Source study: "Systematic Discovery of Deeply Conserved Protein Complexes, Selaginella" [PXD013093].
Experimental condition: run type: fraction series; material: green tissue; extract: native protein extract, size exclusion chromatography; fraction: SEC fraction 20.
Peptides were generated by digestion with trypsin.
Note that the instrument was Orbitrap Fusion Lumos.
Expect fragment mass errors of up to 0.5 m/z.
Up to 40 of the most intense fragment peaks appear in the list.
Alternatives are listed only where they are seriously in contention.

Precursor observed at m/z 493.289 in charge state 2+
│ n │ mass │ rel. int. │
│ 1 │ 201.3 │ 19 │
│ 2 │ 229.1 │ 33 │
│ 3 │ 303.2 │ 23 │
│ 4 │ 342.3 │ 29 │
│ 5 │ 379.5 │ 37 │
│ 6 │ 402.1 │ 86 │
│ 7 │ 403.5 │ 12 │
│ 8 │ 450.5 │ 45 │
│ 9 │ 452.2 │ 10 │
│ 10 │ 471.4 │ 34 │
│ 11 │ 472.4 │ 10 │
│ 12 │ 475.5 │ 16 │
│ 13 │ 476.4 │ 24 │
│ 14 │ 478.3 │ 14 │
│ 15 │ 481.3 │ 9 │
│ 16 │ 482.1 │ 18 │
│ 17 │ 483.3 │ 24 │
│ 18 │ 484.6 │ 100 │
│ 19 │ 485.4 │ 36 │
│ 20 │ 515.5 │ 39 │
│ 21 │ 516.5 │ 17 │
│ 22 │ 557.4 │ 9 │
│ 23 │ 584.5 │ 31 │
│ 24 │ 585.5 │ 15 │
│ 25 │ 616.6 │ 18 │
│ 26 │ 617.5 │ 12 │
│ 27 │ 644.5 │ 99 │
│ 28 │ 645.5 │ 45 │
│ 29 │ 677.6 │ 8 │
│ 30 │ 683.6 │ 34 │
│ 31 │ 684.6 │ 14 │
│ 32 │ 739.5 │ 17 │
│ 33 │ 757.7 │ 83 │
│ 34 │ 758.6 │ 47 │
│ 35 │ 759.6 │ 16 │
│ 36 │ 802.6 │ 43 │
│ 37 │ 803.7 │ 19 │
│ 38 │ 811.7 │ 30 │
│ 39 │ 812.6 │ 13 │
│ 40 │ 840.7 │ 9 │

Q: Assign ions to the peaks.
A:
303.2  y2+ +QR
515.5  y4+ +LV
644.5  y5+ +E
757.7  y6+ +L
379.5  y6++
229.1  b2+ +DL
342.3  b3+ +L
471.4  b4+ +E
584.5  b5+ +L
683.6  b6+ +V
811.7  b7+ +Q
739.5  y6-H2O+
201.3  a2+
484.6  precursor-H2O++
472.4  b4+ isotope
516.5  y4+ isotope
585.5  b5+ isotope
645.5  y5+ isotope
684.6  b6+ isotope
758.6  y6+ isotope
812.6  b7+ isotope

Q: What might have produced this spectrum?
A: DLLELVQR
Assignment confidence: high
Other candidates: nothing close

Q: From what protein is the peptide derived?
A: DUF2828 domain-containing protein (SELMODRAFT_420109, D8SB01), residues 130 to 137 (not unique: other genes encoding it, 3).

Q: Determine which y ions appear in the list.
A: y2, y4, y5 and y6.

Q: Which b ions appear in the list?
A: b2, b3, b4, b5, b6 and b7.

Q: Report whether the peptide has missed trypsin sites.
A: Zero missed sites.